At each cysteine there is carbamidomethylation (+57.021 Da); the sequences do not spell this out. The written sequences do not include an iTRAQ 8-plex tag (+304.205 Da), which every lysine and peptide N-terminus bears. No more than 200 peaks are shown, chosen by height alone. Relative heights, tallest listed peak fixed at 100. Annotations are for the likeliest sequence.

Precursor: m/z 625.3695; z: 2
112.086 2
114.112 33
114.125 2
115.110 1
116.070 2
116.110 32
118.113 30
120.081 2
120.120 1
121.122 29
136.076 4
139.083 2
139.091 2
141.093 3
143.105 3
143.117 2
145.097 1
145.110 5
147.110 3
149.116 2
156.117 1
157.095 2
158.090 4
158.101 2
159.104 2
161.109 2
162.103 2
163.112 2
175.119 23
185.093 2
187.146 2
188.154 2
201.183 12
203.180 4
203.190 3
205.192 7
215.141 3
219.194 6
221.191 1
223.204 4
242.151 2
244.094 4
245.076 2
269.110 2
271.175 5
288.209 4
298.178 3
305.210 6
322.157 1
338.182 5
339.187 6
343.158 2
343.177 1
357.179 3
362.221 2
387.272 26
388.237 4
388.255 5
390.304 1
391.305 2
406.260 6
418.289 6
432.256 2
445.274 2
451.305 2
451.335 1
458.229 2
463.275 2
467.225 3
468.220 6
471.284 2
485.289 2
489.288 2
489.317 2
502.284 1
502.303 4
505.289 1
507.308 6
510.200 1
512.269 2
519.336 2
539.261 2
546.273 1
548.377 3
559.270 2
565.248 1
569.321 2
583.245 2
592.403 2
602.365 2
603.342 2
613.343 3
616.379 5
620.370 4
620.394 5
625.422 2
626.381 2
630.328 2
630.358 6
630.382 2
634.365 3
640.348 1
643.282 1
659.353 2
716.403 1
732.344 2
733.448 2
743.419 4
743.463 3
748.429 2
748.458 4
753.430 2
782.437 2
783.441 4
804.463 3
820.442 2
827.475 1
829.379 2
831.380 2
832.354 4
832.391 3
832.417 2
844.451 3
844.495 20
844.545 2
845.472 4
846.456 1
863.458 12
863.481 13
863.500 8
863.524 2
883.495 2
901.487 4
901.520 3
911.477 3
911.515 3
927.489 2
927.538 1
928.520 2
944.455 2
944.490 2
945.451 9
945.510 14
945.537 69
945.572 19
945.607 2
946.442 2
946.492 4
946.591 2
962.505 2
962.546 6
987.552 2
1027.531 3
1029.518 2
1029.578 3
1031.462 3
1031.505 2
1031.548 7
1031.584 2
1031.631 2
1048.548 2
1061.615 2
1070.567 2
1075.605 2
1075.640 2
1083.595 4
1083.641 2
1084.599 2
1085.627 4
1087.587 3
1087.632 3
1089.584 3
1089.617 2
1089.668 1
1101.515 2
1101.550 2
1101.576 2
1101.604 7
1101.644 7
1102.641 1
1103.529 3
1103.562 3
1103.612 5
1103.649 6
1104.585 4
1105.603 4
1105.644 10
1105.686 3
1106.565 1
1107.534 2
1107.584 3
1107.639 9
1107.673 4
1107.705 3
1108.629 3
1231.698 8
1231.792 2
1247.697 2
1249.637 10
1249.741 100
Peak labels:
* 175.12 = y(1) +R
* 288.21 = y(2) +L
* 387.27 = y(3) +V
* 502.30 = y(4) +D
* 630.36 = y(5) +Q
* 844.50 = y(7) +TI
* 406.26 = b(1) +T
* 507.31 = b(2) +T
* 620.39 = b(3) +I
* 748.46 = b(4) +Q
* 863.48 = b(5) +D
* 962.55 = b(6) +V
* 1075.64 = b(7) +L
* 158.09 = y(1)-NH3
* 271.18 = y(2)-NH3
* 613.34 = y(5)-NH3
* 827.48 = y(7)-NH3
* 845.47 = b(5)-H2O
* 846.46 = b(5)-NH3
* 945.51 = b(6)-NH3
* 592.40 = a(3)
* 616.38 = p-H2O++
* 1249.74 = p
* 357.18 = internal-IQD
* 458.23 = internal-TIQD
* 112.09 = imm R-NH3
* 114.11 = reporter ion
* 115.11 = reporter ion
* 116.11 = reporter ion
* 118.11 = reporter ion
* 120.12 = reporter ion
* 121.12 = reporter ion
Ranking:
  TTIQDVLR, 99%
Modifications: only the fixed ones | Chemical formula: C47[13C]7H96N15[15N]O17 | Calculated monoisotopic mass: 1248.7345 Da | Explained intensity: 41% | Cleavages seen: 7 of 7 | Organism: Felis catus | Precursor neutral mass: 1248.724 Da | Order not shown by the fragments: none

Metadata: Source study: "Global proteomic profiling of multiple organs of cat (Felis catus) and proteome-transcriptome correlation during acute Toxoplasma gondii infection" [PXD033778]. The biological source of the sample is Felis catus. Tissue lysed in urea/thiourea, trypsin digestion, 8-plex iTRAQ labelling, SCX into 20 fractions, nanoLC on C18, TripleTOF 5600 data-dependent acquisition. Experimental condition: time: 7 days post-infection. The protease used was trypsin. The data come from TripleTOF 5600.